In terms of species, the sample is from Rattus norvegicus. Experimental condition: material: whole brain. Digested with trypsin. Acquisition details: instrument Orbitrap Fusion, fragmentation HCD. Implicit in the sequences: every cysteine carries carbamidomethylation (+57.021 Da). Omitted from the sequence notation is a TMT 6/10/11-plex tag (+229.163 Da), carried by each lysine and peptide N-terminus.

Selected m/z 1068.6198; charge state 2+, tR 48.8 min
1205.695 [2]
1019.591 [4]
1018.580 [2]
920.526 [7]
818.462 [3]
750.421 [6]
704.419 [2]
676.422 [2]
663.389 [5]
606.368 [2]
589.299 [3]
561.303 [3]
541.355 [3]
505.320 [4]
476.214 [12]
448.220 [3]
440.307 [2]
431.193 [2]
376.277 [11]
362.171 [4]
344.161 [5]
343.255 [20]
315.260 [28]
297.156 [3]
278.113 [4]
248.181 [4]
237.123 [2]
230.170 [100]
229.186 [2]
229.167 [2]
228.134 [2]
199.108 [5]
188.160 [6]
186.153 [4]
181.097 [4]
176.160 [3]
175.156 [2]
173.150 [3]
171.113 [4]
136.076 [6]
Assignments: 376.277 = y1, 505.320 = y2, 606.368 = y3, 663.389 = y4, 750.421 = y5, 920.526 = y7, 1019.591 = y8, 1205.695 = y10, 343.255 = b1, 440.307 = b2, 541.355 = b3, 704.419 = b4, 818.462 = b5, 1018.580 = b7, 315.260 = a1, 676.422 = a4, 344.161 = internal-PTY-H2O, 362.171 = internal-PTY, 476.214 = internal-PTYN, 589.299 = internal-PTYNI, 136.076 = imm. Y, 230.170 = whole tag
Candidates:
* IPTYNISVVGLSGTEK (confidence 99%)
Cleavages seen: 14 of 15
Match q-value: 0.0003
Order taken from the database: G10-L11